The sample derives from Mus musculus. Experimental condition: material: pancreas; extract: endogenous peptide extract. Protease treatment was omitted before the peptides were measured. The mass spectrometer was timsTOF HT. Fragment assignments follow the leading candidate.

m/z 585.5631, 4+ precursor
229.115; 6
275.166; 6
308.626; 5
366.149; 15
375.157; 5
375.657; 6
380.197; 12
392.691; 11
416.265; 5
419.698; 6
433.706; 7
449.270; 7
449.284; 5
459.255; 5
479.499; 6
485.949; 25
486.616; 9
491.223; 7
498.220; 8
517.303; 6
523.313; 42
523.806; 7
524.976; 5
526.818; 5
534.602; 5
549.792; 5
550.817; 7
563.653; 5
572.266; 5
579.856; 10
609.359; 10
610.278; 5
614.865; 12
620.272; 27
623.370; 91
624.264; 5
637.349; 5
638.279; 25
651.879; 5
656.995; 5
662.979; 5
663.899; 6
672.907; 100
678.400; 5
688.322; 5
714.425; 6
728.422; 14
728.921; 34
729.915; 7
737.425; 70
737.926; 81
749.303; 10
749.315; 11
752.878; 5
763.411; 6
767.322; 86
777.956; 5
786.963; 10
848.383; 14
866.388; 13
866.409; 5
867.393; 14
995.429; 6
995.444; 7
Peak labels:
  517.303 y4
  523.313 y8^2
  579.856 y9^2 +L
  623.370 y10^2 +S
  672.907 y11^2 +V
  737.425 y12^2 +E
  786.963 y13^2 +V
  524.976 y13^3
  380.197 b3 +ELH
  638.279 b5 +EE
  767.322 b6 +E
  866.388 b7 +V
  433.706 b7^2
  995.429 b8 +E
  498.220 b8^2
  614.865 y10-NH3^2
  663.899 y11-H2O^2
  728.422 y12-H2O^2
  728.921 y12-NH3^2
  777.956 y13-H2O^2
  491.223 b4-H2O
  620.272 b5-H2O
  749.315 b6-H2O
  375.157 b6-H2O^2
  848.383 b7-H2O
  737.926 y12^2 13C
  867.393 b7 13C
Best candidate: ELHEEEVEVSLPRFKIEQK
Confidence: 0.99
Formula: C104H167N27O34
Theoretical neutral mass: 2338.2169 Da
Mass error: +2.7 ppm
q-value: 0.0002
Protein match: Serpin I2 (Serpini2, Q9JK88)
Residues: 277-295